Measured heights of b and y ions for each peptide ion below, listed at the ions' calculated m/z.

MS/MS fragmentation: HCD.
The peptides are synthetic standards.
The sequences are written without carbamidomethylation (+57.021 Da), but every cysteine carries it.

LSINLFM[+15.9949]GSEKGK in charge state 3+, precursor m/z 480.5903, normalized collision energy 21
201.123 230 b2
204.134 10 y2
376.684 30 y7^2
428.250 30 b4
450.218 110 y8^2
506.760 90 y9^2
541.334 20 b5
563.782 410 y10^2
605.325 60 y6
620.324 889 y11^2
663.840 999 y12^2
688.403 10 b6
752.361 50 y7
899.429 30 y8
1012.513 20 y9

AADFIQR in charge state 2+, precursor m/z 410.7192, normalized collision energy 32
143.081 529 b2
175.119 330 y1
258.108 280 b3
282.169 30 y4^2
303.178 330 y2
405.177 10 b4
416.262 480 y3
563.330 719 y4
678.357 999 y5
749.394 200 y6

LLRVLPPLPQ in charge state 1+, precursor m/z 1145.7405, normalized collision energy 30
244.129 100 y2
357.213 30 y3
383.277 120 b3
454.266 30 y4
482.345 90 b4
551.319 999 y5
595.429 330 b5
664.403 40 y6
692.482 30 b6
902.619 100 b8
999.671 50 b9

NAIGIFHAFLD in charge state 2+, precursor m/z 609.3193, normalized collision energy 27
134.045 90 y1
186.087 689 b2
247.129 220 y2
299.171 579 b3
356.193 50 b4
516.779 120 y9^2
602.293 70 y5
616.345 40 b6
749.362 140 y6
824.441 80 b8
862.446 60 y7
919.467 999 y8
971.510 250 b9
1032.551 490 y9
1084.594 40 b10

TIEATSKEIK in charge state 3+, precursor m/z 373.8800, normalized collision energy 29
147.113 999 y1
215.139 765 b2
260.197 753 y2
302.687 130 y5^2
353.211 402 y6^2
388.729 298 y7^2
389.239 363 y3
415.219 13 b4
453.251 298 y8^2
509.793 91 y9^2
517.334 246 y4
604.366 623 y5
705.414 830 y6
776.451 610 y7
860.436 52 b8
905.494 272 y8

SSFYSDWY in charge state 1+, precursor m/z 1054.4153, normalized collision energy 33
175.071 146 b2
322.140 999 b3
368.160 390 y2
483.187 24 y3
485.203 317 b4
570.219 24 y4
572.235 97 b5
687.262 146 b6
873.341 97 b7

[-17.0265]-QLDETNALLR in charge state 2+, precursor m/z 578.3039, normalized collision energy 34
175.119 500 y1
225.123 310 b2
288.203 589 y2
340.150 330 b3
401.287 490 y3
469.193 60 b4
472.324 500 y4
570.241 100 b5
586.367 809 y5
684.284 10 b6
687.415 999 y6
755.321 230 b7
816.457 180 y7
931.484 100 y8

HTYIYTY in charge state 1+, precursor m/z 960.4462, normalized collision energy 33
182.081 20 y1
239.114 999 b2
283.129 80 y2
402.177 549 b3
446.192 30 y3
515.261 410 b4
678.325 140 b5
779.372 50 b6

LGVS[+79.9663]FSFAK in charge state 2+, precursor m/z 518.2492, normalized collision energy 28
147.113 669 y1
171.113 330 b2
218.150 180 y2
365.218 110 y3
433.196 320 y7^2
452.250 240 y4
461.707 140 y8^2
599.319 320 y5
766.317 559 y6
889.386 150 b8
922.407 999 y8